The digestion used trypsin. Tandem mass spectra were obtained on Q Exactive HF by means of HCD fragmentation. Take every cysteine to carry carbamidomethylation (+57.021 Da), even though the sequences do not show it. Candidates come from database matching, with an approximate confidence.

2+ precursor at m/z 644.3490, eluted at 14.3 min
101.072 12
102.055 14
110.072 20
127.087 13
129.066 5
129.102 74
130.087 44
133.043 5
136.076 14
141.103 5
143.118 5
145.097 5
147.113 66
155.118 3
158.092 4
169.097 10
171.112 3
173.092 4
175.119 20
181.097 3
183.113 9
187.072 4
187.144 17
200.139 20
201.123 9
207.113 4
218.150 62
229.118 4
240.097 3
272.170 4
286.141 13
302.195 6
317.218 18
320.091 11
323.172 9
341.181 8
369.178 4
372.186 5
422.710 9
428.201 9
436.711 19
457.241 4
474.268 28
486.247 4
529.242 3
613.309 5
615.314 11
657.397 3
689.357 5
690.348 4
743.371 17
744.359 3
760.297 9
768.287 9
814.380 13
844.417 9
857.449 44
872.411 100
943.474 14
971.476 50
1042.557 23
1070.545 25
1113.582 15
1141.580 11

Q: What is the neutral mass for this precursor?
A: 1286.683 Da, where the mass equals 2 times (m/z − 1.00728).

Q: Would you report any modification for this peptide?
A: No.

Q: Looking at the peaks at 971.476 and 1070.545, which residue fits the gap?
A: A difference of 99.069 is observed; it matches valine (V), residue mass 99.068.

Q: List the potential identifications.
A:
1. TIRDEQEVVAK (99%)

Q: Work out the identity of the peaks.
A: 147.113 is y1; 218.150 is y2; 317.218 is y3; 615.314 is b5; 743.371 is b6; 372.186 is b6++; 872.411 is b7; 436.711 is b7++; 971.476 is b8; 486.247 is b8++; 1070.545 is b9; 1141.580 is b10; 129.102 is y1-H2O; 130.087 is y1-NH3; 200.139 is y2-H2O; 201.123 is y2-NH3; 428.201 is b7-NH3++; 187.144 is a2; 844.417 is a7; 1042.557 is a9; 143.118 is internal VA-CO; 171.112 is internal VA; 229.118 is internal EV; 101.072 is imm. Q; 102.055 is imm. E

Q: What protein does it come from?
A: Uncharacterized protein (PTTT1_LOCUS32557, A0A8J9SCN6), residues 382 to 392.

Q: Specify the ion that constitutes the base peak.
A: The peak at m/z 872.411 is assigned to b7, which represents the first 7 residues (TIRDEQE), charge 1+.

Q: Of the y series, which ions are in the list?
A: y1, y2 and y3.